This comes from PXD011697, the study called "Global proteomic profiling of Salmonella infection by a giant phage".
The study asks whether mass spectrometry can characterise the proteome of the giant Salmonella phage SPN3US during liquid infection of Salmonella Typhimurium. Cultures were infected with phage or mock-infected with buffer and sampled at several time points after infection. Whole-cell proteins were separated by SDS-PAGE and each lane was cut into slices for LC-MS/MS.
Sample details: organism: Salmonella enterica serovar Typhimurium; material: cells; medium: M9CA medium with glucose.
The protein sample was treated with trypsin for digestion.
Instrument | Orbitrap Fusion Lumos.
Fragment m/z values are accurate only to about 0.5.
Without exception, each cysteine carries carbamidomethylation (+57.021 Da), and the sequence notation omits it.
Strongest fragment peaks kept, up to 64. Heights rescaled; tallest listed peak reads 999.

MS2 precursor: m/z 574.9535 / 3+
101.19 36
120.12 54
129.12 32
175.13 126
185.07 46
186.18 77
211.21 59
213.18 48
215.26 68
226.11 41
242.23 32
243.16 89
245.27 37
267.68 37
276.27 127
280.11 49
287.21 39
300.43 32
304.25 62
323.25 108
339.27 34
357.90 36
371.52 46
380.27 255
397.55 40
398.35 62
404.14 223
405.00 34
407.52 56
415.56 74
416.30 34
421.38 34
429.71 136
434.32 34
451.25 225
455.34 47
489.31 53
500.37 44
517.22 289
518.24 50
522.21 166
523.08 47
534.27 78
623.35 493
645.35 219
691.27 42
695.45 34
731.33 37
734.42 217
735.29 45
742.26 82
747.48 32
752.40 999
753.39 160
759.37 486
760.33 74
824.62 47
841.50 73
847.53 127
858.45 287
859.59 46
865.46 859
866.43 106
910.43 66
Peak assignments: y6 752.40, y7 865.46, y5 623.35, b6 759.37, b4 517.22, b7 858.45, b6++ 380.27, y3 451.25, b3 404.14, b5 645.35, y6-H2O 734.42, y4 522.21, y6 isotope 753.39, b7++ 429.71, b2 276.27, y1 175.13, b5++ 323.25, y7 isotope 866.43, b6-NH3 742.26, b6 isotope 760.33, y2 304.25, a4 489.31, b4 isotope 518.24, y4 isotope 523.08, b7 isotope 859.59, y6-H2O isotope 735.29, y3++ 226.11, b3 isotope 405.00
Possible identities: {"M[Oxidation]QQLQNVIETAFER": 0.99}
Modified residues: oxidation on M1 | Elemental formula: C73H119N21O25S | Monoisotopic mass: 1721.8407 Da | Error: -1.2 ppm | Bonds covered: 12 of 13 | Neutral mass: 1721.839 Da